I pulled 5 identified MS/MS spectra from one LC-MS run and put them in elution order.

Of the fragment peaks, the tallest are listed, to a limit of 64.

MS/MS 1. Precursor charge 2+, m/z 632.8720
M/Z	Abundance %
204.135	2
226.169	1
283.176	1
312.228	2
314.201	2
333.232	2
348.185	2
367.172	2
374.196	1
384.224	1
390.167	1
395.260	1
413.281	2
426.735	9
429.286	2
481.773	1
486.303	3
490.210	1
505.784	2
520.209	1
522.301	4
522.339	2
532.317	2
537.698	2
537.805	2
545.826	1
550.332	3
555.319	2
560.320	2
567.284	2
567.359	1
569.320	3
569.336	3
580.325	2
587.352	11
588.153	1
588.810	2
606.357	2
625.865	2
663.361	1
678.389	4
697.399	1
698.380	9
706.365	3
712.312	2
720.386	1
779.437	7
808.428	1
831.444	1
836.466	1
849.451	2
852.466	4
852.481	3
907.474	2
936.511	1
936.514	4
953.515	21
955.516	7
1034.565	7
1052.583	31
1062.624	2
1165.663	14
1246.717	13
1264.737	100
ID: VLVTHQTGPKGK [0.99]
Monoisotopic mass: 1263.7299 Da
Precursor mass error: -0.4 ppm
Source protein: Succinate--CoA ligase [ADP-forming] subunit beta (sucC, B8GYZ1)
Explained peaks: 204.135 [y2+]; 283.176 [internal-GPK]; 312.228 [b3+]; 367.172 [internal-THQ]; 384.224 [internal-TGPK]; 395.260 [b4-H2O+]; 413.281 [b4+]; 426.735 [y8++]; 429.286 [y4+]; 486.303 [y5+]; 522.301 [b10-H2O++]; 522.339 [a5+]; 532.317 [b5-H2O+]; 550.332 [b5+]; 569.336 [y6-H2O+]; 587.352 [y6+]; 678.389 [b6+]; 697.399 [y7-H2O+]; 698.380 [y7-NH3+]; 779.437 [b7+]; 836.466 [b8+]; 852.466 [y8+]; 953.515 [y9+]; 1034.565 [y10-H2O+]; 1052.583 [y10+]; 1165.663 [y11+]; 1264.737 [precursor+]

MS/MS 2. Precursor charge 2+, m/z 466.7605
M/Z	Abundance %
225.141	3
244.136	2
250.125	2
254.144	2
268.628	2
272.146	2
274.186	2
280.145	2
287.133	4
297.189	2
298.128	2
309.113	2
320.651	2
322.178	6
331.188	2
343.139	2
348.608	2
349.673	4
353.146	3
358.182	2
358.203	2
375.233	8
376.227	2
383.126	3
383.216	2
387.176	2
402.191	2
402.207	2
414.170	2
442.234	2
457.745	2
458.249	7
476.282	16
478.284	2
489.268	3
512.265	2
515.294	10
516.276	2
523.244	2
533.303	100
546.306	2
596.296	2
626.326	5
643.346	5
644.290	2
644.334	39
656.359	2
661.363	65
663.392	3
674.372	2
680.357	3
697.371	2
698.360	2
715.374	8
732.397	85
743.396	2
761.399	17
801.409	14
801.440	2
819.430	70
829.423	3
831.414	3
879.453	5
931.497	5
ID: LSAQGTTVR [0.99]
Monoisotopic mass: 931.5087 Da
Precursor mass error: -2.4 ppm
Source protein: Guanine-hypoxanthine permease (CCNA_00186, A0A0H3C2Z3)
Explained peaks: 274.186 [y2+]; 287.133 [internal-SAQ]; 322.178 [y6-H2O++]; 331.188 [y6++]; 358.203 [y3-NH3+]; 375.233 [y3+]; 458.249 [precursor-NH3++]; 476.282 [y4+]; 515.294 [y5-H2O+]; 516.276 [y5-NH3+]; 533.303 [y5+]; 643.346 [y6-H2O+]; 644.334 [y6-NH3+]; 661.363 [y6+]; 715.374 [y7-NH3+]; 732.397 [y7+]; 819.430 [y8+]

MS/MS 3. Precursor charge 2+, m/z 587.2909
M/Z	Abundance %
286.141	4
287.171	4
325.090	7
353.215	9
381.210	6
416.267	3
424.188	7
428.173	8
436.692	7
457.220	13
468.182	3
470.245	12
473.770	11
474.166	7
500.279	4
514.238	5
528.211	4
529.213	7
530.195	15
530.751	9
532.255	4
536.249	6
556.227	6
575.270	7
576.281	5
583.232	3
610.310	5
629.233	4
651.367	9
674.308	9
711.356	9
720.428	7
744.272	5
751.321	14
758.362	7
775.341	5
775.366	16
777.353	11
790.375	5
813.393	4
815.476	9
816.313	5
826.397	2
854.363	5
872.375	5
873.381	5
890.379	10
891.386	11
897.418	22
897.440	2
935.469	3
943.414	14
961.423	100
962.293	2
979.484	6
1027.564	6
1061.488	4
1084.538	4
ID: LVADTGM[Oxidation]HWK [0.99]
Monoisotopic mass: 1172.5648 Da
Precursor mass error: +2.1 ppm
Source protein: Conserved hypothetical cytosolic protein (CCNA_01109, A0A0H3C8N6)
Explained peaks: 286.141 [internal-VAD]; 381.210 [b4-H2O+]; 436.692 [y7-H2O++]; 470.245 [y3+]; 500.279 [b5+]; 514.238 [b9++]; 530.751 [y9++]; 610.310 [y5-CH4SO+]; 674.308 [y5+]; 711.356 [y6-CH4SO+]; 775.366 [y6+]; 872.375 [y7-H2O+]; 873.381 [y7-H2O+ M+1]; 890.379 [y7+]; 891.386 [y7+ M+1]; 897.418 [y8-CH4SO+]; 943.414 [y8-H2O+]; 961.423 [y8+]

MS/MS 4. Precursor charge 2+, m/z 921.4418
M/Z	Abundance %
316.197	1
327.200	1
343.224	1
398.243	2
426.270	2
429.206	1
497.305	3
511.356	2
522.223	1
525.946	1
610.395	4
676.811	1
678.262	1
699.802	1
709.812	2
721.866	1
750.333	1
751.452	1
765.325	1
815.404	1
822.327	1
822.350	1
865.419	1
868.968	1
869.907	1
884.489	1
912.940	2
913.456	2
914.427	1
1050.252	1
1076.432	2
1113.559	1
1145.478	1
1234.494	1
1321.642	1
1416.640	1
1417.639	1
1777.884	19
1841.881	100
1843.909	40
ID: GGVLVALSADHGGADM[Oxidation]AER [0.90]
Monoisotopic mass: 1840.8738 Da
Precursor mass error: -2.6 ppm
Source protein: Alkaline phosphatase (CCNA_02545, A0A0H3CCE1)
Explained peaks: 327.200 [b4+]; 426.270 [b5+]; 497.305 [b6+]; 610.395 [b7+]; 699.802 [y14-H2O++]; 765.325 [y7+]; 822.350 [y8+]; 912.940 [precursor-NH3++]; 1145.478 [y11+]; 1416.640 [y14+]; 1417.639 [y14+ M+1]; 1841.881 [precursor+]

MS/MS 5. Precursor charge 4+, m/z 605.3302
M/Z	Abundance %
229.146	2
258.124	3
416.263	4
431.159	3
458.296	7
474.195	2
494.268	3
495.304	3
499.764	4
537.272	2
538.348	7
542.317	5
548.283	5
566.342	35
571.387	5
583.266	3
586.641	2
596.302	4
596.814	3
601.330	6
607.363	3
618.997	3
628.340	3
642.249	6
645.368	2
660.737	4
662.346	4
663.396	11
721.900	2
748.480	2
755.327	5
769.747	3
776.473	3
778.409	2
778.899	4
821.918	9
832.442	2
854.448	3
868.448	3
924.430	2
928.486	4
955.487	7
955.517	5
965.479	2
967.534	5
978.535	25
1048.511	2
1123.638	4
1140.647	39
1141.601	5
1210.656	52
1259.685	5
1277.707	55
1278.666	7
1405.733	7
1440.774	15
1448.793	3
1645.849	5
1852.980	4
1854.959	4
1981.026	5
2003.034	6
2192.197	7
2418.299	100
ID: ARPIGAPLSDYHGLVSRPDAGLR [0.98]
Monoisotopic mass: 2417.2928 Da
Precursor mass error: -0.4 ppm
Source protein: Polysaccharide biosynthesis protein (CCNA_02361, A0A0H3C9M2)
Explained peaks: 416.263 [y4+]; 495.304 [b5+]; 538.348 [a6+]; 542.317 [y10++]; 548.283 [y15+++]; 566.342 [b6+]; 628.340 [y6+]; 663.396 [b7+]; 748.480 [a8+]; 776.473 [b8+]; 778.409 [y14++]; 821.918 [y15++]; 854.448 [y8-NH3+]; 978.535 [b10+]; 1123.638 [y11-NH3+]; 1140.647 [y11+]; 1141.601 [b11+]; 1259.685 [y12-H2O+]; 1277.707 [y12+]; 1278.666 [b12+]; 1440.774 [y13+]; 1852.980 [y17+]; 1981.026 [y19+]; 2003.034 [b19+]; 2418.299 [precursor+]

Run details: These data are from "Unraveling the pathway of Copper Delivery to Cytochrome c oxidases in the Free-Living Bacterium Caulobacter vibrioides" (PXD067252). The biological material was derived from Caulobacter vibrioides NA1000. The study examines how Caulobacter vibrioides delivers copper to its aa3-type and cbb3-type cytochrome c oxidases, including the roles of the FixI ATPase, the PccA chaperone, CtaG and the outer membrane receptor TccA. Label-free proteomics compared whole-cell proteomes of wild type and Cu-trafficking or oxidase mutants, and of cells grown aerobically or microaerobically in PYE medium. Sample conditions: strain: NA1000; material: whole cells. The sample was digested using trypsin. Acquired on timsTOF Pro.